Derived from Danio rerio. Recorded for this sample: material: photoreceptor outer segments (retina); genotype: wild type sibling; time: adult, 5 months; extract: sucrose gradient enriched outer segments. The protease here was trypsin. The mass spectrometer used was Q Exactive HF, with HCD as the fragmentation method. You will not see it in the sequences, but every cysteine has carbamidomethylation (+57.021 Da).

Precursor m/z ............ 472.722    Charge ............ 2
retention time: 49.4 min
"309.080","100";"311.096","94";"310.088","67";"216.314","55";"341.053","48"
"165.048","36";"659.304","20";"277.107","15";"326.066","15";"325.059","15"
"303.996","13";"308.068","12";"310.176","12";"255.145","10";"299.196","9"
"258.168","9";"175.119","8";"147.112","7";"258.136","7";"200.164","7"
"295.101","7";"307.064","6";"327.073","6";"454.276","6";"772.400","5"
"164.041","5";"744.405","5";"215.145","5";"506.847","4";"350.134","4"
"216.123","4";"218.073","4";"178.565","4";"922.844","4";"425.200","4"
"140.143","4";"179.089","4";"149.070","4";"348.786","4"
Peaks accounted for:
147.112  y1
310.176  y2
425.200  y3
659.304  y5
Peptide call: GDLSFDYK [90%]
Chemical formula: C43H61N9O15
Monoisotopic mass: 943.4287 Da
Explained intensity: 7%
Bond coverage: 4 of 7
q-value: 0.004
Source protein: Protein disulfide-isomerase tmx3a (tmx3a, A0A8M1N5Y4)
Position in protein: 102-109
Neutral mass: 943.429 Da
Order not fixed by the main ion series: G1-L3, S4-F5